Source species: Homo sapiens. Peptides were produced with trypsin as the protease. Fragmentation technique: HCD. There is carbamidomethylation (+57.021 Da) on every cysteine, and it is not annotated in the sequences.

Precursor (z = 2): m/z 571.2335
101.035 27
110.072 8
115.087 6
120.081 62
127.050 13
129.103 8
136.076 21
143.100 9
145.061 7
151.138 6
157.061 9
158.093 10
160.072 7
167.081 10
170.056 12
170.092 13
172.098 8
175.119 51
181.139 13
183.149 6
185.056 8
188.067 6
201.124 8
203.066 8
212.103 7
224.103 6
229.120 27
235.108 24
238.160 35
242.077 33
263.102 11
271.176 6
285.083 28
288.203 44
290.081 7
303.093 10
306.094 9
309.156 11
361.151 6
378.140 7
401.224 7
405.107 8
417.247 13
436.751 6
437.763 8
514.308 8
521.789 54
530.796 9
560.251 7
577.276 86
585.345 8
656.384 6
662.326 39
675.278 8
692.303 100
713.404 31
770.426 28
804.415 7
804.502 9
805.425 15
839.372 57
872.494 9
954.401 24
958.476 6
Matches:
- [Carbamyl]-GSDFDCELR: confident
Mods: carbamylation on the N-terminus | Molecular formula: C45H68N14O19S | Precursor error: +1.6 ppm | Explained intensity: 54% | Backbone bonds with an ion: 8 of 8 | Protein match: Heterogeneous nuclear ribonucleoprotein K (HNRNPK, P61978) | Protein positions: 140-148 | Protein's organism: Homo sapiens | Precursor neutral mass: 1140.452 Da | Stretches of unproven order: none
Annotation:
101.035 27 b1
110.072 8 none
115.087 6 none
120.081 62 immonium F
127.050 13 none
129.103 8 none
136.076 21 none
143.100 9 none
145.061 7 none
151.138 6 none
157.061 9 none
158.093 10 y1-NH3
160.072 7 a2
167.081 10 none
170.056 12 b2-H2O
170.092 13 none
172.098 8 none
175.119 51 y1
181.139 13 none
183.149 6 none
185.056 8 internal SD-H2O
188.067 6 b2
201.124 8 none
203.066 8 internal SD
212.103 7 none
224.103 6 none
229.120 27 none
235.108 24 internal DF-CO
238.160 35 none
242.077 33 none
263.102 11 internal DF
271.176 6 y2-NH3
285.083 28 b3-H2O
288.203 44 y2
290.081 7 internal CE
303.093 10 b3
306.094 9 none
309.156 11 none
361.151 6 none
378.140 7 none
401.224 7 none
405.107 8 internal DCE
417.247 13 y3
436.751 6 none
437.763 8 none
514.308 8 none
521.789 54 none
530.796 9 none
560.251 7 y4-NH3
577.276 86 y4
585.345 8 none
656.384 6 none
662.326 39 none
675.278 8 y5-NH3
692.303 100 y5
713.404 31 none
770.426 28 none
804.415 7 none
804.502 9 none
805.425 15 none
839.372 57 y6
872.494 9 none
954.401 24 y7
958.476 6 none